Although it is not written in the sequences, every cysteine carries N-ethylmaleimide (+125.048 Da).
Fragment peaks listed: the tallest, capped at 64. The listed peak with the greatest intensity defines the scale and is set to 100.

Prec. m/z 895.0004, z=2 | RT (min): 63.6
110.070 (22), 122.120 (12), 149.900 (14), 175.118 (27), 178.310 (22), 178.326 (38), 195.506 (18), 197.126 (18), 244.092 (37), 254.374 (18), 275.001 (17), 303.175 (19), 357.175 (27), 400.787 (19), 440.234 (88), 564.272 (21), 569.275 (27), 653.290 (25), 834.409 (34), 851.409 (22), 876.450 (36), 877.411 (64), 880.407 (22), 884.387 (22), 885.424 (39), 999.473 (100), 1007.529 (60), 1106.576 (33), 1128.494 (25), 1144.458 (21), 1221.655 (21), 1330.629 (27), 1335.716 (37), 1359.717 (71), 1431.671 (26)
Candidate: LIGAVNTIIPVEEHGAR, strong
PTMs: none; Molecular formula: C79H133N23O24; Mass error: -1.8 ppm; Bonds covered: 6 of 16; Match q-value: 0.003; Precursor neutral mass: 1787.986 Da
Peak annotations: 110.070 is imm(H), 175.118 is y1, 303.175 is y3, 440.234 is y4, 569.275 is y5, 877.411 is y8-17, 1007.529 is y9, 1221.655 is y11

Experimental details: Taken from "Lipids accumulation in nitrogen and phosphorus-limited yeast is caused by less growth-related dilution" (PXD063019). Species listed for the study: Yarrowia lipolytica and Rhodotorula toruloides. The digesting enzyme was trypsin. Tandem mass spectra were obtained by HCD.